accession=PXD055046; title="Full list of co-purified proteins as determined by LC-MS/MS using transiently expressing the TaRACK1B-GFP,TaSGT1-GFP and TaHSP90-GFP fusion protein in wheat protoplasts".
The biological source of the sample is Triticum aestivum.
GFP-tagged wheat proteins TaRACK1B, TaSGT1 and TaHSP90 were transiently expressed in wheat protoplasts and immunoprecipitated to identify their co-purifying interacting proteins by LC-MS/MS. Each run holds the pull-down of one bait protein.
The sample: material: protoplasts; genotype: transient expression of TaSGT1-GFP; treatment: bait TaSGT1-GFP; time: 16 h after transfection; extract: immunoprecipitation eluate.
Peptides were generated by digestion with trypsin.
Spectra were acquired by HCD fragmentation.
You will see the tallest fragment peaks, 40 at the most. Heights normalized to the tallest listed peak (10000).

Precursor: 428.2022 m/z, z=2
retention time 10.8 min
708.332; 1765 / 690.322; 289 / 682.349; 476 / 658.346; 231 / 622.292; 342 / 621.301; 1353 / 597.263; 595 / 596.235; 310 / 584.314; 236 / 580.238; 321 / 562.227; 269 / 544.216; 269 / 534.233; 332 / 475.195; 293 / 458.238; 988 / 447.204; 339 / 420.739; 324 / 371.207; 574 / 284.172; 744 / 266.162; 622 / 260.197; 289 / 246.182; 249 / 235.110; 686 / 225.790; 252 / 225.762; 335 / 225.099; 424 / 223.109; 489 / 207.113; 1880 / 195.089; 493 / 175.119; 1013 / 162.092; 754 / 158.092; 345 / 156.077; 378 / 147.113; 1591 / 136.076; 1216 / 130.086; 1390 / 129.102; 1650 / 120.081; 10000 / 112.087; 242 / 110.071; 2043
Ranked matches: {"FSYSSHK": "almost certain, 99%"}
Modified residues: none
Formula: C39H54N10O12
Monoisotopic mass: 854.3923 Da
Precursor mass error: -2.8 ppm
Intensity explained: 76%
Cleavages seen: 6 of 6
Fragment ions:
| m/z | ion |
|---|---|
| 110.071 | H immonium |
| 120.081 | F immonium |
| 129.102 | y1-H2O |
| 130.086 | y1-NH3 |
| 136.076 | Y immonium |
| 147.113 | y1 |
| 207.113 | a2 |
| 225.099 | int. SH |
| 235.110 | b2 |
| 266.162 | y2-H2O |
| 284.172 | y2 |
| 371.207 | y3 |
| 458.238 | y4 |
| 475.195 | int. YSSH |
| 621.301 | y5 |
| 690.322 | y6-H2O |
| 708.332 | y6 |